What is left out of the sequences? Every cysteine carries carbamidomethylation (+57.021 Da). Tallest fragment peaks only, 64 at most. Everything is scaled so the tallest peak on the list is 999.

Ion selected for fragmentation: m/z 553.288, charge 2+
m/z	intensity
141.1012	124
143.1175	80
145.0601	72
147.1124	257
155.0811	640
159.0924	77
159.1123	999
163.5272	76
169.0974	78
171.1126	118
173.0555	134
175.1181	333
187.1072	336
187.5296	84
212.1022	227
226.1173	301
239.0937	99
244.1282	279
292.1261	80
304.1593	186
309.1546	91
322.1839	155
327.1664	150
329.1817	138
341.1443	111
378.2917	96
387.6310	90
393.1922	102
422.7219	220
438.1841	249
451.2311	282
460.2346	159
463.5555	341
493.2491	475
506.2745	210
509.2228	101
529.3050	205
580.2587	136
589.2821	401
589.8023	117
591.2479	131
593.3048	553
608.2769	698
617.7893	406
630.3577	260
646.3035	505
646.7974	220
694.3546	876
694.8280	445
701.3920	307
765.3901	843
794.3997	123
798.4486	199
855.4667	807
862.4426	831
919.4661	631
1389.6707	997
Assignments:
175.1181,y1
393.1922,y3
506.2745,y4
593.3048,y5
694.3546,y6
765.3901,y7
862.4426,y8
919.4661,y9
460.2346,y9^2
187.1072,b2
244.1282,b3
529.3050,y5-64
630.3577,y6-64
701.3920,y7-64
798.4486,y8-64
422.7219,y8-18^2
855.4667,y9-64
451.2311,y9-18^2
169.0974,b2-18
226.1173,b3-18
159.1123,a2
155.0811,internal GP
327.1664,internal GPAT
ID: SVGPATSLM[+15.9949]AR
Probability correct: 99%
Next best: none
Mods: oxidation on M9
Cleavages seen: 8 of 10
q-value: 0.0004
Organism: Homo sapiens
Measured neutral mass: 1104.561 Da
Order taken from the database: S1-V2, M9-A10

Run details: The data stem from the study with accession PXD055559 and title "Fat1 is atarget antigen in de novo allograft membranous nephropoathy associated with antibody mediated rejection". Taxon: Homo sapiens. Sample details: material: kidney allograft glomeruli (laser-microdissected, FFPE). Enzyme: trypsin. Run on Q Exactive.